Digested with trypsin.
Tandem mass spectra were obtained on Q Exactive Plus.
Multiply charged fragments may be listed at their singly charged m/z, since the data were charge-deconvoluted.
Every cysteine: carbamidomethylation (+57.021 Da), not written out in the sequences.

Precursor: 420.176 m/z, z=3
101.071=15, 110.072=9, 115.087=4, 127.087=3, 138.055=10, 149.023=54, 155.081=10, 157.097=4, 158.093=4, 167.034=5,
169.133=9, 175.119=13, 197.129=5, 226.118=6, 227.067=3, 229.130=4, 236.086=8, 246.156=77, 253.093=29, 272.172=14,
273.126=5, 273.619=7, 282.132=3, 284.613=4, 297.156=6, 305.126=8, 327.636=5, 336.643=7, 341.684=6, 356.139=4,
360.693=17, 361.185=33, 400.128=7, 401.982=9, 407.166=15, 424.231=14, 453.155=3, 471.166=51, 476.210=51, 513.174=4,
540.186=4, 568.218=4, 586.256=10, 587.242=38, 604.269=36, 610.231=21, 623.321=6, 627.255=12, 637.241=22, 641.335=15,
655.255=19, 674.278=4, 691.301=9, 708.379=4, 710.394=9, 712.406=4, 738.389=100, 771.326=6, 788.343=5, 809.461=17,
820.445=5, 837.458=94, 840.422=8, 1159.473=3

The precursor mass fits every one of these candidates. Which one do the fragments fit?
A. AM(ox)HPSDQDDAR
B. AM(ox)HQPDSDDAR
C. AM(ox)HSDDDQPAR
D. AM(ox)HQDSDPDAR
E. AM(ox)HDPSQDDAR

Choice E, AM(ox)HDPSQDDAR.

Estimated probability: 0.98
Marked peaks:
y1: 175.119
y2: 246.156
y3: 361.185
y4: 476.210
y5: 604.269
y6: 691.301
b3: 356.139
b4: 471.166
b4 2+: 236.086
b5: 568.218
b5 2+: 284.613
b6: 655.255
y1-NH3: 158.093
y2-NH3: 229.130
y5-H2O: 586.256
y5-NH3: 587.242
y6-NH3: 674.278
y7-NH3: 771.326
b2-CH4SO: 155.081
b4-CH4SO: 407.166
b4-H2O: 453.155
b6-H2O: 637.241
a6: 627.255
internal-HD: 253.093
internal-M(ox)HD: 400.128
imm Q: 101.071
imm H: 110.072